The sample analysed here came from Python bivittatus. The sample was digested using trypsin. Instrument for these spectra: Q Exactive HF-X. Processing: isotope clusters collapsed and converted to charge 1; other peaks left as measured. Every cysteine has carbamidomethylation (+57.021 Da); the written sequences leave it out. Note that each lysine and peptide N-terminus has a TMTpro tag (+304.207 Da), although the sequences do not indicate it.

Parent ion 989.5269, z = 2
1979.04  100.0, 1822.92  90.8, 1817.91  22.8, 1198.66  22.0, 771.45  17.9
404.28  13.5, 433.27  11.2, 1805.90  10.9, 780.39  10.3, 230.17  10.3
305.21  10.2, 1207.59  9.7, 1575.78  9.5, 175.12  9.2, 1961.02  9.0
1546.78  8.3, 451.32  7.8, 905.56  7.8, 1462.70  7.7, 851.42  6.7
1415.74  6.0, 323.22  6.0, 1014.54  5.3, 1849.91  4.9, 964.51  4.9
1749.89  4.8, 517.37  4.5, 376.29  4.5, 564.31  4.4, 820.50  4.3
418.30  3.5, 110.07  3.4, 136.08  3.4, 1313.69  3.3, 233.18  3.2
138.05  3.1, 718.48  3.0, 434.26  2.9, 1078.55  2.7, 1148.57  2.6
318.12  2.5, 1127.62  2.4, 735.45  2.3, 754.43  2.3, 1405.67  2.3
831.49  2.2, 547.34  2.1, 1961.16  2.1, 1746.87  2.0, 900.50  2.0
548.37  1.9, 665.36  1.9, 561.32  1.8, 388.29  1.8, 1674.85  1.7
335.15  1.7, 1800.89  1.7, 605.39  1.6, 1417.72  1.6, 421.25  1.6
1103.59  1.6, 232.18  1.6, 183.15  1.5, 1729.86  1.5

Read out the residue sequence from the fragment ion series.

Converting the precursor at m/z 989.5269 (2+) to neutral mass gives 1977.039 Da.

Stepping through the y ions from the C-terminus, beginning from water plus a proton (19.018):
y1 175.12: +156.10 = R
y2 335.15: +160.03 = C(+57.02)
y4 561.32: +226.17 = perhaps L/I + L/I
y6 771.45: +210.13 = a gap consistent with L/I + P
y7 900.50: +129.05 = E
y8 1014.54: +114.04 = N
y9 1127.62: +113.08 = L/I
y10 1198.66: +71.04 = A
y11 1313.69: +115.03 = D
End of the y ladder to MH+: 664.36 = a gap, not read here

Take a proton (1.007) as the start and read the b series from the N-terminus:
b1 433.27: +432.26 = Q with the terminal +304.21
b2 564.31: +131.04 = M
b3 665.36: +101.05 = T
b4 780.39: +115.03 = D
b5 851.42: +71.03 = A
b6 964.51: +113.09 = L/I
b7 1078.55: +114.04 = N
b8 1207.59: +129.04 = E
b10 1417.72: +210.13 = a gap consistent with L/I + P

Combined: QMTDALNE(210.13 Da)(226.17 Da)CR. These steps give only the mass of each gap. Mass does not tell L from I, so L stands for either.

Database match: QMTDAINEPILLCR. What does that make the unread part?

PI weighs 210.137, for the gap of 210.13.
LL weighs 226.168, for the gap of 226.17.
Whole peptide: calculated 1977.035 Da, measured 1977.039.

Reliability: 0.99
Fragment ions:
175.12  y1
335.15  y2
561.32  y4
771.45  y6
900.50  y7
1014.54  y8
1127.62  y9
1198.66  y10
1313.69  y11
433.27  b1
564.31  b2
665.36  b3
780.39  b4
851.42  b5
964.51  b6
1078.55  b7
1207.59  b8
1417.72  b10
318.12  y2-NH3
754.43  y6-NH3
305.21  whole tag